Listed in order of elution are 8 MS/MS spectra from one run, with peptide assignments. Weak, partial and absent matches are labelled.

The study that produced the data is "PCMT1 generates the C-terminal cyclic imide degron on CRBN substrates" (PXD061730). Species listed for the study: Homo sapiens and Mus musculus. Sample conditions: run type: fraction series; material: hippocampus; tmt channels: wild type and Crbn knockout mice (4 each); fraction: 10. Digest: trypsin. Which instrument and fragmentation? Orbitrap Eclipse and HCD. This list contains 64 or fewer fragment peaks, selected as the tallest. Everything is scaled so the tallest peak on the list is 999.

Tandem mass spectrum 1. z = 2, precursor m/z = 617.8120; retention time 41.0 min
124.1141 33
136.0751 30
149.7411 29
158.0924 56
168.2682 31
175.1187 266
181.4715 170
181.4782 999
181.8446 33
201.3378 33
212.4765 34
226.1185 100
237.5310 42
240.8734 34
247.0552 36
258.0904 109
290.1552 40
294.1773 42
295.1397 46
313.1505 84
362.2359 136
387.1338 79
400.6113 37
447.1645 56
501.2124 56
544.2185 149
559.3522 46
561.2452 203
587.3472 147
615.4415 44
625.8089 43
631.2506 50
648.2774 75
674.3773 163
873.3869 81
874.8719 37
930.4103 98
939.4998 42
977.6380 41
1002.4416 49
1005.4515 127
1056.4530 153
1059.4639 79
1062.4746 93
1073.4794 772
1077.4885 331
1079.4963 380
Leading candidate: (+304.21)-GPQSPC(+57.02)ER (prob. 0.60)
Neutral mass: 1233.609 Da
What each peak is: 158.0924 is y1-NH3; 175.1187 is y1; 295.1397 is PQS-H2O internal; 313.1505 is PQS internal; 362.2359 is b1; 387.1338 is PC(+57.02)E internal; 447.1645 is y3-NH3; 544.2185 is y4-NH3; 559.3522 is a3; 561.2452 is y4; 587.3472 is b3; 631.2506 is y5-NH3; 648.2774 is y5; 674.3773 is b4; 873.3869 is y7

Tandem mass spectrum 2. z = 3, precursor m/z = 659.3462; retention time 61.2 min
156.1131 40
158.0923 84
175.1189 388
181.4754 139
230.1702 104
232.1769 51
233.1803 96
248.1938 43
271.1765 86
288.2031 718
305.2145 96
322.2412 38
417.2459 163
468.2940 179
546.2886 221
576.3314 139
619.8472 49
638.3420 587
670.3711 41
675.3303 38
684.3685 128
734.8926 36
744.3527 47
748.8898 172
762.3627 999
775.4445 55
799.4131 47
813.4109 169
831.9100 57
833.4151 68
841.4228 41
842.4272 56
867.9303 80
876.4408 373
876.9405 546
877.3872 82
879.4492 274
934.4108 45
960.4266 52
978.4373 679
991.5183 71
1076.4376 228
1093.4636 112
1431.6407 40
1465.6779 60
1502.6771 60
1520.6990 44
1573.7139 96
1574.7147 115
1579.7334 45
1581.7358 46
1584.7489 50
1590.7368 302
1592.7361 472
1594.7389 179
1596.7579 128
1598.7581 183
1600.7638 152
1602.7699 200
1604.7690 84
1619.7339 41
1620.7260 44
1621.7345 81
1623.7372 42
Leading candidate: unassigned
Neutral mass: 1975.017 Da

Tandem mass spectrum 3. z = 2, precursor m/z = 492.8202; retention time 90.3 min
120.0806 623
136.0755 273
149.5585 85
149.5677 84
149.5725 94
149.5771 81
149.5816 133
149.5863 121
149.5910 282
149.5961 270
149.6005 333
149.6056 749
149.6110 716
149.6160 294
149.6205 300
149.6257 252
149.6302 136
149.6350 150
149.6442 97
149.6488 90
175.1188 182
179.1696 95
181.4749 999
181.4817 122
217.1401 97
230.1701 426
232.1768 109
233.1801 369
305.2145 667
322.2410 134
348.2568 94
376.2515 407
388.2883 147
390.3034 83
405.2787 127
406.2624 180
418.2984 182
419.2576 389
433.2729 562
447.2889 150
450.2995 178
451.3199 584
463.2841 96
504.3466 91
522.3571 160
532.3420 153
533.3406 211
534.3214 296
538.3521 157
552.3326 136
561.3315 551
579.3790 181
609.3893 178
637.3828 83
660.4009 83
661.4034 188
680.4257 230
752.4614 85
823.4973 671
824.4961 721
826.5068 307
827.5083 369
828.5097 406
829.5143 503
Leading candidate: no confident match
Neutral mass: 983.626 Da

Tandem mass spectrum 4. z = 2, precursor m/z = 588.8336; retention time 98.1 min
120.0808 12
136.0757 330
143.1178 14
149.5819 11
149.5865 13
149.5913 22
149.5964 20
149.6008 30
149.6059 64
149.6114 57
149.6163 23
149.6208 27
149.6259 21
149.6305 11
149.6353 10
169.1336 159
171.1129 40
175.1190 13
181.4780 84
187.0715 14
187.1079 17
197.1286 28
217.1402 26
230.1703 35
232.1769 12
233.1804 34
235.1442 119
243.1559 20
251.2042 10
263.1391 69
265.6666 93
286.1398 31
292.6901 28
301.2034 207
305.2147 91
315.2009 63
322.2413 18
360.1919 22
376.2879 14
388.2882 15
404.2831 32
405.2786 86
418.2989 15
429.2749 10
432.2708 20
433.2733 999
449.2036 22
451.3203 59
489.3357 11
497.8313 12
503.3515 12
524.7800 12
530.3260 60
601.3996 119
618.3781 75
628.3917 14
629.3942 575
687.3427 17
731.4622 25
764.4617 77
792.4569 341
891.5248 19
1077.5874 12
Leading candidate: not identified
Neutral mass: 1175.653 Da

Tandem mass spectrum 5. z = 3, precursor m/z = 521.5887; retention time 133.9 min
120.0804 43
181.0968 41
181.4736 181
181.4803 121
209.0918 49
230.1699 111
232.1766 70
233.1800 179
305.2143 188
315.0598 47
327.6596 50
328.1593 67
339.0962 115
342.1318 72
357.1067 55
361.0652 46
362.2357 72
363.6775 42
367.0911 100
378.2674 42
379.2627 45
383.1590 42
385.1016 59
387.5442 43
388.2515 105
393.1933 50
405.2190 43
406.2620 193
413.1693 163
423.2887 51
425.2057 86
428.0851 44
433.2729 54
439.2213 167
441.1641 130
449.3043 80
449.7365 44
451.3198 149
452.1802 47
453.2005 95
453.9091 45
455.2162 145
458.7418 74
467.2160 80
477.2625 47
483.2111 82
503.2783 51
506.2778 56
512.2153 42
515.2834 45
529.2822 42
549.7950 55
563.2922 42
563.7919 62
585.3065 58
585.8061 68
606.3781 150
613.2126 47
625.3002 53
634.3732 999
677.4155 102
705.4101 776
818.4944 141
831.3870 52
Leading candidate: no reliable match
Neutral mass: 1561.744 Da

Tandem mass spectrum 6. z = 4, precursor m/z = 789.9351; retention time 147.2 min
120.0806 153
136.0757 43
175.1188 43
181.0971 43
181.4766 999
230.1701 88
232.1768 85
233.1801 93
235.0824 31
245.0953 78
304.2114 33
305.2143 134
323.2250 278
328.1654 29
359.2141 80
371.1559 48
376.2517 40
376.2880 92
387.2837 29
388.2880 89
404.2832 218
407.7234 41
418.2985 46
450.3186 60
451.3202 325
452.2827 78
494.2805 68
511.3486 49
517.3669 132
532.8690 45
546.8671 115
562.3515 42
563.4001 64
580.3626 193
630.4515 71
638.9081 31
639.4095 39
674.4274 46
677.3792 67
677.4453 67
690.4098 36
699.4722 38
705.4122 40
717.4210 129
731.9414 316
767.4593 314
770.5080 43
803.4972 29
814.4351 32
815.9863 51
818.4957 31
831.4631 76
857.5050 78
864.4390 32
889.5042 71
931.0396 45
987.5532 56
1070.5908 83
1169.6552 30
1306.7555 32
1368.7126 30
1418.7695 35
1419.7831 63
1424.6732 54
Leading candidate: none found
Neutral mass: 3155.711 Da

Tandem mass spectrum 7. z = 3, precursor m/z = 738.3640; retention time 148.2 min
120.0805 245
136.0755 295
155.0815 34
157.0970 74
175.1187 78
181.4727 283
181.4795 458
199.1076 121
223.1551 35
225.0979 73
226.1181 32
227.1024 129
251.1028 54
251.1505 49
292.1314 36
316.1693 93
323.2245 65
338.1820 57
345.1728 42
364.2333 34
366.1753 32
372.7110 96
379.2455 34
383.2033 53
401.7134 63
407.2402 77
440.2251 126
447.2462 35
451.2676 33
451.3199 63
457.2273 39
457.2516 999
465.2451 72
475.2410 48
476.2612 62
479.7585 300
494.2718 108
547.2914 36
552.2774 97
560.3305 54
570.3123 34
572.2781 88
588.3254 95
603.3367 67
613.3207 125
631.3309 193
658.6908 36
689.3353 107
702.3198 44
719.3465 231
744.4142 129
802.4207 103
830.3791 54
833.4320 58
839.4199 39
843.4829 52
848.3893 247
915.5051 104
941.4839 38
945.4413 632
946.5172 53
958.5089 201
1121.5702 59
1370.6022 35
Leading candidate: unknown
Neutral mass: 2212.070 Da

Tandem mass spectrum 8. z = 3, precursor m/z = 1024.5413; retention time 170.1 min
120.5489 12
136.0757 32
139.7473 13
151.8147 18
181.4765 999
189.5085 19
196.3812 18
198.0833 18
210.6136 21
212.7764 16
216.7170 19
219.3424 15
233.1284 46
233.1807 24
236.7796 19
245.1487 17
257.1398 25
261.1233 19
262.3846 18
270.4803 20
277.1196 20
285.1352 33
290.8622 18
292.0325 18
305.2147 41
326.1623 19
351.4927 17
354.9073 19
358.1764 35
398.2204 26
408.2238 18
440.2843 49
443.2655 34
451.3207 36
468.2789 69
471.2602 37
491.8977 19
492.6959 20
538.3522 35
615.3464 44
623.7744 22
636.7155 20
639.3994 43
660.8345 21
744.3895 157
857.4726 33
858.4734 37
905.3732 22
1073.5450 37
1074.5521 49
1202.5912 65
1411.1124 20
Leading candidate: unassigned
Neutral mass: 3070.602 Da